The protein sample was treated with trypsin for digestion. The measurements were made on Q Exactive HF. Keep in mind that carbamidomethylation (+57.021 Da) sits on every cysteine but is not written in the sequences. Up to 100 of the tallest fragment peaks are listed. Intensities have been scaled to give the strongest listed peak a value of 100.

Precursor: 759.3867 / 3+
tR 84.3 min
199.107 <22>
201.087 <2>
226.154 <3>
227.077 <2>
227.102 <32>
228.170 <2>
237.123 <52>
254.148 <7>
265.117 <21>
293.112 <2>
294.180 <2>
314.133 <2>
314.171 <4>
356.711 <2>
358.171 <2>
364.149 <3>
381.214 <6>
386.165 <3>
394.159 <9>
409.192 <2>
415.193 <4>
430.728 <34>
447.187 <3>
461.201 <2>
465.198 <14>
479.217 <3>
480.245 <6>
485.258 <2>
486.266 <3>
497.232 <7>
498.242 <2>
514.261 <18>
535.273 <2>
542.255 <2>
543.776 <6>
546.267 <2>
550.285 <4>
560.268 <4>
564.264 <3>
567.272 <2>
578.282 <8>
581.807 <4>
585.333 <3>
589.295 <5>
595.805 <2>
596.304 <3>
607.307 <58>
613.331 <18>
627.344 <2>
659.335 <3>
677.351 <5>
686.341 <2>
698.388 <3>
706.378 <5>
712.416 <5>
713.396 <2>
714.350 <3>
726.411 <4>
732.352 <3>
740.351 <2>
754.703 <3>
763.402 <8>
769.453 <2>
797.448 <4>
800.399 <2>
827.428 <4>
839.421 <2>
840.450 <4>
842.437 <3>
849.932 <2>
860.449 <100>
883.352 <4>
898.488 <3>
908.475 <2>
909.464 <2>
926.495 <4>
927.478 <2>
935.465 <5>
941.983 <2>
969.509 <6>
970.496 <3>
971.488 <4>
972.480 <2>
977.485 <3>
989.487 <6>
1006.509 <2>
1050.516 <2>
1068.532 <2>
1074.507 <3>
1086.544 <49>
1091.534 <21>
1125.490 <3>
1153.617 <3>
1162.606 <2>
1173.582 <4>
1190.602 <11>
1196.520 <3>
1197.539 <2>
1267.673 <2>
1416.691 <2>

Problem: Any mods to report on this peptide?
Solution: None.

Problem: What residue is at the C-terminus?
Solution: Lysine (K)

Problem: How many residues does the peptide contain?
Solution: A total of 21 residues.

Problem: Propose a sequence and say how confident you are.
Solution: TYEAIVKGDNVPEPGVPESFK (confidence 99%)

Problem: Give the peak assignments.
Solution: 294.180 [y2], 381.214 [y3], 607.307 [y5], 706.378 [y6], 763.402 [y7], 860.449 [y8], 430.728 [y8++], 989.487 [y9], 1086.544 [y10], 543.776 [y10++], 800.399 [y15++], 849.932 [y16++], 941.983 [y18++], 1006.509 [y19++], 265.117 [b2], 394.159 [b3], 465.198 [b4], 578.282 [b5], 677.351 [b6], 977.485 [b9], 1091.534 [b10], 546.267 [b10++], 1190.602 [b11], 595.805 [b11++], 1416.691 [b13], 589.295 [y5-H2O], 842.437 [y8-H2O], 971.488 [y9-H2O], 972.480 [y9-NH3], 1068.532 [y10-H2O], 447.187 [b4-H2O], 560.268 [b5-H2O], 659.335 [b6-H2O], 480.245 [b9-H2O++], 1074.507 [b10-NH3], 1173.582 [b11-NH3], 237.123 [a2], 550.285 [a5], 1162.606 [a11], 199.107 [internal PE-CO], 201.087 [internal EA], 227.102 [internal PE], 228.170 [internal VK], 254.148 [internal PGV], 293.112 [internal YE], 314.133 [internal PES], 314.171 [internal EAI], 364.149 [internal YEA], 386.165 [internal GDNV], 415.193 [internal KGDN], 461.201 [internal PESF], 567.272 [internal PGVPES]

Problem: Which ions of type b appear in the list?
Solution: b2, b3, b4, b5, b6, b9, b10, b11 and b13.